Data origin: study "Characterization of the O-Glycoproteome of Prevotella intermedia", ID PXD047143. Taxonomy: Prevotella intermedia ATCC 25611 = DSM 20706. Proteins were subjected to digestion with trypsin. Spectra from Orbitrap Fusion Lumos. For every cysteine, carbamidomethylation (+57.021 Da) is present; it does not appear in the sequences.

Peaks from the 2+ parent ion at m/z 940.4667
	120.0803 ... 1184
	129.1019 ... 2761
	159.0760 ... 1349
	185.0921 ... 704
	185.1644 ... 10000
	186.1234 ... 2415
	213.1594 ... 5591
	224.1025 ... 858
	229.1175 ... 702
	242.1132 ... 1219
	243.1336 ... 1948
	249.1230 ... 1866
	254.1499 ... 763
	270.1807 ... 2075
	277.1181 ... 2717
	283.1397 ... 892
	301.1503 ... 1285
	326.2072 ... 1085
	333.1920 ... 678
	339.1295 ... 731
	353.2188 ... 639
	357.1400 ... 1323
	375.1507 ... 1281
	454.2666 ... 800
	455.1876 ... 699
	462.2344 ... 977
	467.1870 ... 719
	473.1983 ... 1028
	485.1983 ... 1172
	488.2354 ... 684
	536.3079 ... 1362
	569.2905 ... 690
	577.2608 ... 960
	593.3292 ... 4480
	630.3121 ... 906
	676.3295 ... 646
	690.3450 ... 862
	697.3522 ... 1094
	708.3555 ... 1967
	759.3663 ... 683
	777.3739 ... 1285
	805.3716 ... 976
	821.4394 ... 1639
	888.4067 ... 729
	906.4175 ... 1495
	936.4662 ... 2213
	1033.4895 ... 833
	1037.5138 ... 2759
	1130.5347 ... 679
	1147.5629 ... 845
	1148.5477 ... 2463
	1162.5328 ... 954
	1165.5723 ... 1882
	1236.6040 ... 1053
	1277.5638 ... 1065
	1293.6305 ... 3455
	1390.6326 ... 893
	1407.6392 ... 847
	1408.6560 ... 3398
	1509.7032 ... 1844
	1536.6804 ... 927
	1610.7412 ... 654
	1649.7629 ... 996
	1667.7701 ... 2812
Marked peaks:
120.0803  F immonium
159.0760  int(GT)
185.1644  a2
186.1234  int(GK)
213.1594  b2
229.1175  int(DL)
243.1336  y2-H2O
249.1230  int(FE-CO)
270.1807  b3
277.1181  int(FE)
283.1397  int(AQT-H2O)
301.1503  int(AQT)
333.1920  int(GKF)
353.2188  b4-H2O
375.1507  int(GTTD)
454.2666  b5-H2O
462.2344  int(GKFE)
536.3079  y4
569.2905  b6-H2O
593.3292  y5
690.3450  y6-H2O
697.3522  b8-H2O
708.3555  y6
821.4394  y7
936.4662  y8
1037.5138  y9
1147.5629  y10-H2O
1148.5477  y10-NH3
1165.5723  y10
1236.6040  y11
1293.6305  y12
1408.6560  y13
1509.7032  y14
1610.7412  y15
1649.7629  y16-H2O
1667.7701  y16
Top hit: VLGTTDGAQTDLDGKFEL (0.99)
Modified residues: none; Error: -1.2 ppm; Bonds covered: 13 of 17; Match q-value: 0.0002; Neutral mass: 1878.919 Da